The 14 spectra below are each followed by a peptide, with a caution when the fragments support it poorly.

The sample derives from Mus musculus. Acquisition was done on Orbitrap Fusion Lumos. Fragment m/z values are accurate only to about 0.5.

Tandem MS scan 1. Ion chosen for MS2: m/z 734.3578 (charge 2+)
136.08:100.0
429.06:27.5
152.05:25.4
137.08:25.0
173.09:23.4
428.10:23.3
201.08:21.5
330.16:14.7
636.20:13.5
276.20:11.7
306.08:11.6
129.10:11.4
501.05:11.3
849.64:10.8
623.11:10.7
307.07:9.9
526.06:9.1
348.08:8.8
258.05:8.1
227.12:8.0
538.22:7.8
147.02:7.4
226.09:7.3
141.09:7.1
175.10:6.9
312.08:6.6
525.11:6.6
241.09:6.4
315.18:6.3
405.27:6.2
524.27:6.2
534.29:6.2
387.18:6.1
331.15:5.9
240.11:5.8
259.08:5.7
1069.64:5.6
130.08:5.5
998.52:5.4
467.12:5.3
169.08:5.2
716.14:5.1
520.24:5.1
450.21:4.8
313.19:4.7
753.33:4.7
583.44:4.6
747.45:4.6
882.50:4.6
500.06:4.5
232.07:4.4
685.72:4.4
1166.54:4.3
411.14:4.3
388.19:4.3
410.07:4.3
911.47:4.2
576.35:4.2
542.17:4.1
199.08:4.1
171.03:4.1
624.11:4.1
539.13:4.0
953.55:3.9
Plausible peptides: not identified

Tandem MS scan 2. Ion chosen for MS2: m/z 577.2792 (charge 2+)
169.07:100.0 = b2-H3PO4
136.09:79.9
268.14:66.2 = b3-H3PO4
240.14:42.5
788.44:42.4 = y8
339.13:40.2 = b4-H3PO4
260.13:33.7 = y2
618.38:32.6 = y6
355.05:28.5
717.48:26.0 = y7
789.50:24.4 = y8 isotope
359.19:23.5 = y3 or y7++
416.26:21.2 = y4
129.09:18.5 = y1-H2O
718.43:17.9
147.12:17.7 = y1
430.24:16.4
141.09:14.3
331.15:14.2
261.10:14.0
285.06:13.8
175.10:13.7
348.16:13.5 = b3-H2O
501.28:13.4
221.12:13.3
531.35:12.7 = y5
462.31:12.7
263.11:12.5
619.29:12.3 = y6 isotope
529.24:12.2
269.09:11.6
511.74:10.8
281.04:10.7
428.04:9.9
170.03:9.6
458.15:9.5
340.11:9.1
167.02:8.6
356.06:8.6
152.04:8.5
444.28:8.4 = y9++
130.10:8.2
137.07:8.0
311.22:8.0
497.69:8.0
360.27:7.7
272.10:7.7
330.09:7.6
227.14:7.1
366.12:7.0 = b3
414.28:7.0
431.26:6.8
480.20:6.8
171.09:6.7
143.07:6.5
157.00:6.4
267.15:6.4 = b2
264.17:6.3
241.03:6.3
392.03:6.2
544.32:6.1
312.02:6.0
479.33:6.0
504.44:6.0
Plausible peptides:
1. (ac)-S(ph)GVAVSDGVIK | firm

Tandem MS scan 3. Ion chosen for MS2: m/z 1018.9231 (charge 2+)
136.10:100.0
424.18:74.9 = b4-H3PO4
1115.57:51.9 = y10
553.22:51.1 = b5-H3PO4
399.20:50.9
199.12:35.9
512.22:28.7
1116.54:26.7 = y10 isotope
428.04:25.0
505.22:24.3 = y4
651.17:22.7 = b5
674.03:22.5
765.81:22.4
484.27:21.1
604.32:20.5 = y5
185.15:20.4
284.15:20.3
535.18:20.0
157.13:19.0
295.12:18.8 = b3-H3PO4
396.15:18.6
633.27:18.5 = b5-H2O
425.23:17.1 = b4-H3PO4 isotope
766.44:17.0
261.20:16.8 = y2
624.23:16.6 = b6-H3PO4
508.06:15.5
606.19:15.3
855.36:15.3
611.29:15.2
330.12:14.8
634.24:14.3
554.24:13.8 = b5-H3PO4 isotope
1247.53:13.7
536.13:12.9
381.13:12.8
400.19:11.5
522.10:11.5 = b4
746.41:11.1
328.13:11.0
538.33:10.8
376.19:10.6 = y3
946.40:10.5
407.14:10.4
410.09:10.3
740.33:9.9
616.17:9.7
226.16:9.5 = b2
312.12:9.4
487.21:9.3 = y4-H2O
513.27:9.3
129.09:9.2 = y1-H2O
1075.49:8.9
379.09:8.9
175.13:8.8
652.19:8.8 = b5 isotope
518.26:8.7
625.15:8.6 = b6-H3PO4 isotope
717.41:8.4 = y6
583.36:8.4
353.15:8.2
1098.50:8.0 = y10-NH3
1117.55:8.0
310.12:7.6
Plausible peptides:
1. (pyro)-QNS(ph)EEASLPGEDIVEDNK | firm

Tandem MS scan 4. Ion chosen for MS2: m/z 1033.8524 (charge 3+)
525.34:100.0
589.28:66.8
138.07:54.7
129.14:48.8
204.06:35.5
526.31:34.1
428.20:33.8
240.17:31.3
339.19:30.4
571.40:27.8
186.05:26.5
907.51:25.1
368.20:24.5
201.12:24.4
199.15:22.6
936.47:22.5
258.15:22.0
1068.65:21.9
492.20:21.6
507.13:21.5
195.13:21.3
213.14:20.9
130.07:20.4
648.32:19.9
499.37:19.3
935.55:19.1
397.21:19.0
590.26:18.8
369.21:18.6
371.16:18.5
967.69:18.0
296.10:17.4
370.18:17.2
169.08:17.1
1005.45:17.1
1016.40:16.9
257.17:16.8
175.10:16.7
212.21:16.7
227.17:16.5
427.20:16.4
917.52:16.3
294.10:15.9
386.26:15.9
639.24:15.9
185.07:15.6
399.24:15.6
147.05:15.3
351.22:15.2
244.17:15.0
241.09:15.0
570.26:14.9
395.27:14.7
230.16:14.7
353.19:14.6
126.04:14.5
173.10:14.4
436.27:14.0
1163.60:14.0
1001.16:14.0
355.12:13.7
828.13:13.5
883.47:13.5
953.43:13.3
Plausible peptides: not identified

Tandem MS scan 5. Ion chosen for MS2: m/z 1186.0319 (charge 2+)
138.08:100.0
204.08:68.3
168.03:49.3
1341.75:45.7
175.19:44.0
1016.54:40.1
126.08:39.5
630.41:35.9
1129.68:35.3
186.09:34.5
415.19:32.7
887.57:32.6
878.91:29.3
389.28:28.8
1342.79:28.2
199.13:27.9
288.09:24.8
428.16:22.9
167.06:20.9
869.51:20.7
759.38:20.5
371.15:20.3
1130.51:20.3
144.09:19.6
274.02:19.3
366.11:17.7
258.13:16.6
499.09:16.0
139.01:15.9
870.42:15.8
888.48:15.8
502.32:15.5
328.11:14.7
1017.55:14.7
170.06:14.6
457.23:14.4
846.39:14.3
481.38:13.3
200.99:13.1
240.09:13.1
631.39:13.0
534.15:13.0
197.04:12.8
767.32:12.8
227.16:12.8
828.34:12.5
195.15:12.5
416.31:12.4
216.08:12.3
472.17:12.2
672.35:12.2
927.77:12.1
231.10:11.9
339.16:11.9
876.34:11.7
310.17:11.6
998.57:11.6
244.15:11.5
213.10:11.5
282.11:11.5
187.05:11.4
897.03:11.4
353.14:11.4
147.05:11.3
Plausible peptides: unassigned

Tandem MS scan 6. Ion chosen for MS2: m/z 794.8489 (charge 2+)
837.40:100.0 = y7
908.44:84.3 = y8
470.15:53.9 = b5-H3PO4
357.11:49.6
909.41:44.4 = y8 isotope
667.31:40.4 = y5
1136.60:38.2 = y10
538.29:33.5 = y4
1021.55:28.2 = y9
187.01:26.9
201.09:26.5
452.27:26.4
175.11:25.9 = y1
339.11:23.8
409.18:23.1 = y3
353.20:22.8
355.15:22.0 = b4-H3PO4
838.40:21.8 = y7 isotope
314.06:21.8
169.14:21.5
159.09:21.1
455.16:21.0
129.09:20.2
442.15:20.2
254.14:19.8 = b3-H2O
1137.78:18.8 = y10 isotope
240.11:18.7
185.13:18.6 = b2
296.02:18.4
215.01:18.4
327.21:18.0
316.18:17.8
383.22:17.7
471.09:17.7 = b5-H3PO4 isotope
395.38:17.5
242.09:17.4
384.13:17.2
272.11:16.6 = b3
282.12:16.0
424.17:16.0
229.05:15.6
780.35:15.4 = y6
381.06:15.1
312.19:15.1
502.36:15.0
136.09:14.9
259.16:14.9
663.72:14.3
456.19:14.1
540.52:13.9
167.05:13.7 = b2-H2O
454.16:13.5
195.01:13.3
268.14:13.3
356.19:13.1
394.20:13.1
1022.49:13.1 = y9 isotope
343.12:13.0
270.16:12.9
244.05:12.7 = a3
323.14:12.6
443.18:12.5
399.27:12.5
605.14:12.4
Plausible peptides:
1. (ac)-AAST(ph)DIAGLEESFR | tentative
2. (ac)-AAS(ph)TDIAGLEESFR | tentative

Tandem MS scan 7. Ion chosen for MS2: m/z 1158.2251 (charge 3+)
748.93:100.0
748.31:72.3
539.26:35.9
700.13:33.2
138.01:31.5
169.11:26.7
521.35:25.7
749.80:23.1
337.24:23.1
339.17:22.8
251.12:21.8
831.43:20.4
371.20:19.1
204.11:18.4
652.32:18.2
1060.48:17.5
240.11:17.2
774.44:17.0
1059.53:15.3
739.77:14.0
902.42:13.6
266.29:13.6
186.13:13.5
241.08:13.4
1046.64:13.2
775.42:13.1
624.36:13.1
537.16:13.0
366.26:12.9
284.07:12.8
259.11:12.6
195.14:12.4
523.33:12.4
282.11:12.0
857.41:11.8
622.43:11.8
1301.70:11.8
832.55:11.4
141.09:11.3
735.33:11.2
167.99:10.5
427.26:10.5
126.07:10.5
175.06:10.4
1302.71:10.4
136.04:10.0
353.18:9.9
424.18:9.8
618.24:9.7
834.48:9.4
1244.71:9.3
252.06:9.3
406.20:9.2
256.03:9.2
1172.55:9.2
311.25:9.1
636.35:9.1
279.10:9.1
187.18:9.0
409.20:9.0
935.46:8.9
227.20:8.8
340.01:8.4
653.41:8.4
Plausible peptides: no peptide assigned

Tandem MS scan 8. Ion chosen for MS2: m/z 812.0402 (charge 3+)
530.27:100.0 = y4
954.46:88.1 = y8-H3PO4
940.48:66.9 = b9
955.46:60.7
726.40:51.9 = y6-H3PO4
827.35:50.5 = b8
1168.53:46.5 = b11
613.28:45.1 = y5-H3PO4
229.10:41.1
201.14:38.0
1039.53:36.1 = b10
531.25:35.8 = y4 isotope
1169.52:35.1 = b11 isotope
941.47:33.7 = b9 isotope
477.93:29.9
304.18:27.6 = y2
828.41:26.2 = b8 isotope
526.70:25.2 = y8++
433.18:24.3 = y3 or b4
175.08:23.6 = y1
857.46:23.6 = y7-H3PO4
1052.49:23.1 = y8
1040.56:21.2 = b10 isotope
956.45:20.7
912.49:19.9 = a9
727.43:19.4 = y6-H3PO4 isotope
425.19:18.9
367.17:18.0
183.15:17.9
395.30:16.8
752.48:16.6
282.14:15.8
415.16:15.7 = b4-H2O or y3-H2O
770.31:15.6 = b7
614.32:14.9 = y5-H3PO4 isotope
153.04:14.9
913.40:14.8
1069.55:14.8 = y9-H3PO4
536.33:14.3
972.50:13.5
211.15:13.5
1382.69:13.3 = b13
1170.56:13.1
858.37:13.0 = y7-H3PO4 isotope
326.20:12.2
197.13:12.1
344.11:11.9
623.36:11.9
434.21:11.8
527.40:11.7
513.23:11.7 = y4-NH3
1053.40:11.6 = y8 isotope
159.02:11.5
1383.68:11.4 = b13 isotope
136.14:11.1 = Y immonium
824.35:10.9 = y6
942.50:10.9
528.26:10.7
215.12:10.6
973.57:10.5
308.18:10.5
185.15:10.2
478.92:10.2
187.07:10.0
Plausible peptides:
1. (-nh3)-QYGTISHGIVEVDPMLT(ph)PEER | firm

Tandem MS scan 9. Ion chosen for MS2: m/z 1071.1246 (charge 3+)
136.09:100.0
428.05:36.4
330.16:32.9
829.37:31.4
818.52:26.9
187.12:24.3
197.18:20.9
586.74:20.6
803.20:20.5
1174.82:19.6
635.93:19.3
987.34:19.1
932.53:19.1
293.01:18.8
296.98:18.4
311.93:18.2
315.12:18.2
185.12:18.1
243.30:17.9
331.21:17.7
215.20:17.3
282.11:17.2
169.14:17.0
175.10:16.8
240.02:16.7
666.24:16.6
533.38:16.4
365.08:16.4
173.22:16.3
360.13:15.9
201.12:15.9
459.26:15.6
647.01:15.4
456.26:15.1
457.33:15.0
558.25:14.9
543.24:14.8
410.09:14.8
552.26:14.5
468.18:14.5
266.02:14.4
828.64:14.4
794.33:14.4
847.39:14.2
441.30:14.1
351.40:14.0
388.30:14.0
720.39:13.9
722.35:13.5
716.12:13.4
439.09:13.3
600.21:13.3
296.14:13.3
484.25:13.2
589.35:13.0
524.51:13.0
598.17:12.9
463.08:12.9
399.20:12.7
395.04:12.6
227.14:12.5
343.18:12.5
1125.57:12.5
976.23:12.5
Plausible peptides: no confident match

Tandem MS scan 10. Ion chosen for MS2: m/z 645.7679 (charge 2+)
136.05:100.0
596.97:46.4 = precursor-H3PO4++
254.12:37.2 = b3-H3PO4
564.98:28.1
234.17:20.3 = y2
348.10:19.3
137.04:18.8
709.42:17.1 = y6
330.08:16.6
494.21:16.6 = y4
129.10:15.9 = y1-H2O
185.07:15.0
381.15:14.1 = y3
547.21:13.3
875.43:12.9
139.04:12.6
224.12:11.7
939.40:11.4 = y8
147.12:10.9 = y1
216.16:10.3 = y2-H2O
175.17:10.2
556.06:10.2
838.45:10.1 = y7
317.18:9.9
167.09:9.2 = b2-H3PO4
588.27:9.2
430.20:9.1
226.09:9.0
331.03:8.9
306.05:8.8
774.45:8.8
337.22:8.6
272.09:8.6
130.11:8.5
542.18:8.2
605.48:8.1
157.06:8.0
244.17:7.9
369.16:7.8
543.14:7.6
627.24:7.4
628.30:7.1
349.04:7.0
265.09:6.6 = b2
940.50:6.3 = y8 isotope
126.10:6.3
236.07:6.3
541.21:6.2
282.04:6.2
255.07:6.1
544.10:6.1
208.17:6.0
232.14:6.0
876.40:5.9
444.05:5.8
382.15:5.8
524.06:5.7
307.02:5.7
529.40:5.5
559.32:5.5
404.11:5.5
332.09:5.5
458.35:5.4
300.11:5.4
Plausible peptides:
1. S(ph)PSTESQLM(ox)SK | tentative
2. SPS(ph)TESQLM(ox)SK | speculative
3. SPST(ph)ESQLM(ox)SK | speculative

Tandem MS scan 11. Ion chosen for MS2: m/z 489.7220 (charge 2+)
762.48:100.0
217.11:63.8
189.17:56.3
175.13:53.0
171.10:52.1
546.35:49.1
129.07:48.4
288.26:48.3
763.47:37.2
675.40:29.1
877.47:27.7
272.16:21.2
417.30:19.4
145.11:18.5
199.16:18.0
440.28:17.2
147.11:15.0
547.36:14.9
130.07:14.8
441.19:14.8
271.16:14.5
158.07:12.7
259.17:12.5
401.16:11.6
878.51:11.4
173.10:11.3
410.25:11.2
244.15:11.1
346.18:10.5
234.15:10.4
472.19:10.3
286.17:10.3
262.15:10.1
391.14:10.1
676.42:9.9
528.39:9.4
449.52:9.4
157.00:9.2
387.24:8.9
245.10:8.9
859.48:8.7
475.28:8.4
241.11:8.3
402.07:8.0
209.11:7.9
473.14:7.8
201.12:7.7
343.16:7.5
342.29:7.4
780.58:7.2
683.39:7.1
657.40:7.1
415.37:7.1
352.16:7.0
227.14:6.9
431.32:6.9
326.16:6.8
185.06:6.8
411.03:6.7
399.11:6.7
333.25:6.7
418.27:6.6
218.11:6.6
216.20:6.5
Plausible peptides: not identified

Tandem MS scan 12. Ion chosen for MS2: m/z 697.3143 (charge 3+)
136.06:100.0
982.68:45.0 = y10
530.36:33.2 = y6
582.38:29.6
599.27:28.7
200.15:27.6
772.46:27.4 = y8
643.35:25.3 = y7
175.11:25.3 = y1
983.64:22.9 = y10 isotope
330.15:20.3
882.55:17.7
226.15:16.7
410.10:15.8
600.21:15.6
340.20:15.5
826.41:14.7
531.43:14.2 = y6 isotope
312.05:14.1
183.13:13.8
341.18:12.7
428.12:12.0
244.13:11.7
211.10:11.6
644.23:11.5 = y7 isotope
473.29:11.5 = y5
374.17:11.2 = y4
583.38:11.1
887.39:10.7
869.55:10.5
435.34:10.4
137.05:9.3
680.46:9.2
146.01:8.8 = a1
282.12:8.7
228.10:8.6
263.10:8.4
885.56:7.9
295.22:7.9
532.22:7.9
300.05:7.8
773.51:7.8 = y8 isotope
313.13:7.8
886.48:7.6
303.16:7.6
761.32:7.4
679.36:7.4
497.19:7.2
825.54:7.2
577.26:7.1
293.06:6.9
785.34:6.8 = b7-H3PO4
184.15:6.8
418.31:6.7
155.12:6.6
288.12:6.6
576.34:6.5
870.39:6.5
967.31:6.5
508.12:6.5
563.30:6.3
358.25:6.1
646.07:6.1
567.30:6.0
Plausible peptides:
1. (ac)-MENS(ph)PDSPQPLELGVAAGR | fair
2. (ac)-MENSPDS(ph)PQPLELGVAAGR | speculative

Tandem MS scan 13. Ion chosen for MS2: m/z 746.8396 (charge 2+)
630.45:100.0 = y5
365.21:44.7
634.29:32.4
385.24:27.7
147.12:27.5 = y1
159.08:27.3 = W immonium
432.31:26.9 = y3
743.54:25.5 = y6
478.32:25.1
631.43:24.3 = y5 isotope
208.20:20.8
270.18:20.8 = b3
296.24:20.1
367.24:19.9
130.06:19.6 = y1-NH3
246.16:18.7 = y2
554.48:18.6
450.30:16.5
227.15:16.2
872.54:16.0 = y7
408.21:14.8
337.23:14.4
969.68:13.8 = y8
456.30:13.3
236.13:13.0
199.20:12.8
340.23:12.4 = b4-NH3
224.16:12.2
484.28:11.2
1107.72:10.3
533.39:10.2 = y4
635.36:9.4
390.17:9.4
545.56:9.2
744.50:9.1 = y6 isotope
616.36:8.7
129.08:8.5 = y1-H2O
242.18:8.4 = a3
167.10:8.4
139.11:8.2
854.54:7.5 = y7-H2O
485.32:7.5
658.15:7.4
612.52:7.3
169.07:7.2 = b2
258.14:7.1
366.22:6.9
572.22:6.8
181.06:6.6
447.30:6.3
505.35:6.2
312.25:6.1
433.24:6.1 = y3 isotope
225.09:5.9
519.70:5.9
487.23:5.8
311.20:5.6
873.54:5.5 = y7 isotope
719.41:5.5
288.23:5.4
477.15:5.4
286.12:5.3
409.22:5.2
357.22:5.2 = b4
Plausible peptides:
1. (pyro)-QGTSS(ph)PELPTWVK | firm

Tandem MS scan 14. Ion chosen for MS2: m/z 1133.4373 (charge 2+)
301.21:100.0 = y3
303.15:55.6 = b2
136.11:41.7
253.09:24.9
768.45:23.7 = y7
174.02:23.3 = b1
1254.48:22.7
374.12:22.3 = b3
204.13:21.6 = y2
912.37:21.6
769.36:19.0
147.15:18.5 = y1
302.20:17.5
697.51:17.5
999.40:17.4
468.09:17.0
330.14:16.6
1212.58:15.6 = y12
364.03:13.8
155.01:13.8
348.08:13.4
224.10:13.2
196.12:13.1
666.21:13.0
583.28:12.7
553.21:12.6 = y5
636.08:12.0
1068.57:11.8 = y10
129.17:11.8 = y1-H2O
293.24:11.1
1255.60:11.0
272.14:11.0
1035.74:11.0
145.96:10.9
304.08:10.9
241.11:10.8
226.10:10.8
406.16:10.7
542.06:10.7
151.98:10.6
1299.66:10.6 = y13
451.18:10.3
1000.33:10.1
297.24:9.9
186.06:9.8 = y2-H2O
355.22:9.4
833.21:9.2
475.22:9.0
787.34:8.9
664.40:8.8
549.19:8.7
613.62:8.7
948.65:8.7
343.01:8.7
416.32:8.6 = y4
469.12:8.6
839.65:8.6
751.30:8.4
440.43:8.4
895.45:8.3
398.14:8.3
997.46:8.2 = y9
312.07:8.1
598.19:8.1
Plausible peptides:
1. (ac)-MEANGS(ph)PGTSGSANDSQHDPGK | fair
2. (ac)-MEANGSPGT(ph)SGSANDSQHDPGK | speculative
3. (ac)-MEANGSPGTS(ph)GSANDSQHDPGK | speculative